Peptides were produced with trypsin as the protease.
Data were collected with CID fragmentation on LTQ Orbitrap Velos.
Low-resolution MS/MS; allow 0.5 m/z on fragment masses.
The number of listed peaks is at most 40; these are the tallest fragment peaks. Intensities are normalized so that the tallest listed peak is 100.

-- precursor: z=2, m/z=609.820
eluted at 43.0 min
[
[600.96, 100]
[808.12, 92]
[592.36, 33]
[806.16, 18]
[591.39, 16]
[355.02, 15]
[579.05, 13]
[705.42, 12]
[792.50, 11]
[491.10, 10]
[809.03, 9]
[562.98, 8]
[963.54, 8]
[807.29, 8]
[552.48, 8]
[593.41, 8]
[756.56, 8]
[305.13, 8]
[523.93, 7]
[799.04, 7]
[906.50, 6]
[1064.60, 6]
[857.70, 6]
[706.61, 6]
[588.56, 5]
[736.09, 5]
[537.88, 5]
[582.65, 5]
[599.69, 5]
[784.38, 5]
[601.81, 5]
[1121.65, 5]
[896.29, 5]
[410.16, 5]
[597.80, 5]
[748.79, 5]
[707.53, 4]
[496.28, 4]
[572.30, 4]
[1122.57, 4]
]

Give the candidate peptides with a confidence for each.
{"PGTGNSITSVTGK": 0.99}

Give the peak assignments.
y3 = 305.13; b5-NH3 = 410.16; y5 = 491.10; b6-H2O = 496.28; y12-H2O++ = 552.48; y6 = 592.36; y6 isotope = 593.41; p-H2O++ = 600.96; y7 = 705.42; y7 isotope = 706.61; y8 = 792.50; y9 = 906.50; y10 = 963.54; y11 = 1064.60; y12 = 1121.65; y12 isotope = 1122.57

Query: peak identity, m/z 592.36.
The peak at m/z 592.36 belongs to y6, i.e. the last 6 residues (TSVTGK), charge 1+.